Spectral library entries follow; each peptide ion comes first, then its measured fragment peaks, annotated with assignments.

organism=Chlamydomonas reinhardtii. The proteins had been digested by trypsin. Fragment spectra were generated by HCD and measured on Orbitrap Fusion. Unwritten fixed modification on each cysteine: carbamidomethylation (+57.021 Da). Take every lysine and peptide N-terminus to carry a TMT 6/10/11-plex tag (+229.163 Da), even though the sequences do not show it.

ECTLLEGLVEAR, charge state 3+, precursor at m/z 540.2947
> 733.377  999 [b4]
> 644.374  780 [y6]
> 620.292  749 [b3]
> 773.417  667 [y7]
> 886.502  354 [y8]
> 474.268  319 [y4]
> 846.461  274 [b5]
> 246.156  217 [y2]
> 375.199  200 [y3]
> 602.281  176 [b3-18]
> 1032.524  169 [b7]
> 705.382  130 [a4]
> 587.353  112 [y5]
> 755.404  109 [y7-18]
> 519.244  103 [b2]
> 592.296  92 [a3]
> 256.140  84
> 175.119  75 [y1]
> 243.135  65 [internal-LE]
> 975.505  57 [b6]
> 300.155  55 [internal-LEG]
> 715.364  55 [b4-18]
> 576.267  53
> 265.145  52
> 732.373  48
> 102.055  47 [immonium E]
> 215.140  47 [internal-TL]
> 296.652  45
> 358.184  42
> 689.353  40
> 173.478  39
> 310.649  35
> 428.236  34
> 301.060  32
> 359.215  31 [b1]
> 264.653  29
> 619.295  28
> 143.118  27 [internal-GL-28]
> 367.190  26
> 229.131  25 [y2-17]
> 158.093  25 [y1-17]
> 818.468  24 [a5]
> 376.279  24
> 301.645  24
> 230.170  23 [intact tag]
> 287.647  21
> 242.143  21
> 340.162  21
> 850.482  21
> 171.113  19 [internal-GL]
> 419.032  18
> 529.280  17
> 353.218  16
> 357.189  16 [y3-18]
> 187.071  16 [internal-EG]
> 620.206  15
> 473.330  15
> 423.737  14
> 1145.604  14 [b8]
> 399.227  14 [internal-EGLV]
> 237.637  14 [y4^2]
> 999.583  13 [y9]
> 601.284  13
> 185.165  13
Confidence: 99%

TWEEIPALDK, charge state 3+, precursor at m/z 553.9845
> 775.384  999 [b4]
> 772.478  468 [y5]
> 604.387  370 [y3]
> 888.468  368 [b5]
> 491.303  309 [y2]
> 386.743  290 [y5^2]
> 675.425  276 [y4]
> 376.276  257 [y1]
> 646.341  197 [b3]
> 169.097  167 [internal-PA]
> 747.388  146 [a4]
> 230.170  104 [intact tag]
> 141.102  101 [internal-PA-28]
> 860.474  99 [a5]
> 517.297  65 [b2]
> 952.620  56
> 343.254  55
> 771.469  52
> 544.368  49
> 1056.561  48 [b7]
> 764.488  37
> 951.620  36
> 774.371  35
> 949.616  35
> 331.217  33 [b1]
> 539.339  32
> 651.403  29
> 617.380  29
> 618.355  29
> 953.605  27
> 658.397  26 [y4-17]
> 282.182  26 [internal-IPA]
> 136.075  24
> 173.469  24
> 1057.548  23
> 529.299  23
> 603.398  22
> 433.300  21
> 456.341  20
> 120.081  20
> 397.208  18 [internal-PALD]
> 741.414  18
> 102.055  17 [immonium E]
> 219.134  16
> 490.305  16
> 674.434  16
> 520.336  16
> 248.182  15
> 473.329  15
> 870.473  14
> 447.315  14
> 608.400  14
> 528.278  14
> 504.338  13
> 1200.672  12
> 752.433  12
> 877.572  12
> 887.461  11
> 309.197  11
> 660.394  11
> 375.274  10
Confidence: 99%

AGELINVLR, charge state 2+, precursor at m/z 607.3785
> 1056.620  999
> 1059.630  629
> 827.485  530 [b6]
> 175.119  408 [y1]
> 600.356  318 [b4]
> 926.553  311 [b7]
> 713.440  235 [b5]
> 984.587  235
> 1039.629  233 [b8]
> 913.552  227 [y8]
> 230.171  224 [intact tag]
> 487.272  173 [b3]
> 727.484  131 [y6]
> 271.176  99 [y2-17]
> 599.368  96
> 598.873  90 [p-18^2 M+1]
> 301.208  88 [b1]
> 1041.605  84
> 598.372  73 [p-18^2]
> 357.222  72
> 173.482  69
> 614.398  66 [y5]
> 376.275  65
> 625.367  64
> 898.555  63 [a7]
> 1038.587  63
> 681.904  61
> 173.463  60
> 765.405  59
> 273.211  58 [a1]
> 133.085  54
> 715.456  53
> 158.091  50 [y1-17]
> 484.285  50 [y4-17]
> 747.394  47
> 239.094  45
> 414.246  44
> 599.858  42
> 248.180  42
> 402.246  39
> 941.538  38
> 501.317  37 [y4]
> 489.363  36
> 585.864  34
> 799.491  34 [a6]
> 473.329  34
> 120.080  33
> 459.281  33 [a3]
> 225.042  33
> 136.075  32
> 572.356  32
> 110.070  31
> 327.203  31 [internal-INV]
> 288.203  31 [y2]
> 853.492  30
> 156.112  30
> 685.451  30
> 1020.535  30
> 1056.885  29
> 374.201  29
> 1066.572  28
> 406.757  26
> 585.375  26
> 1056.348  26
Confidence: 99%

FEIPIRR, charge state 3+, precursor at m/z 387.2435
> 506.282  999 [b2]
> 524.332  521 [y4-17]
> 175.119  384 [y1]
> 377.239  381 [b1]
> 478.288  268 [a2]
> 271.183  265 [y4^2]
> 541.359  260 [y4]
> 327.725  228 [y5^2]
> 502.807  225
> 619.367  185 [b3]
> 502.308  178
> 427.279  124 [y3-17]
> 262.669  123 [y4-17^2]
> 230.171  122 [intact tag]
> 385.256  115
> 501.799  115
> 120.081  106 [immonium F]
> 349.244  93 [a1]
> 499.337  88
> 481.326  70
> 367.246  69 [internal-PIR]
> 591.372  65 [a3]
> 465.781  62
> 112.087  59 [immonium R-17]
> 183.150  59 [internal-IP-28]
> 766.460  58 [y6-17]
> 314.194  48 [y2-17]
> 194.128  48
> 637.418  47 [y5-17]
> 102.055  45 [immonium E]
> 444.306  42 [y3]
> 392.246  42 [y6^2]
> 505.283  42
> 192.115  42
> 351.167  39
> 277.118  39
> 222.123  33
> 220.110  33
> 349.154  33
> 498.342  33
> 384.274  32
> 297.167  32
> 211.144  32 [internal-IP]
> 331.221  31 [y2]
> 463.315  31
> 848.501  28
> 482.321  27
> 494.292  27
> 493.302  27 [b6^2]
> 368.231  26
> 571.851  25
> 783.487  25 [y6]
> 157.109  23 [y1-18]
> 192.093  23
> 654.443  23 [y5]
> 846.496  22
> 350.219  22
> 158.093  21 [y1-17]
> 627.387  21
> 254.163  20
> 236.151  20
> 215.140  20
> 464.307  19
> 253.168  19
Confidence: 99%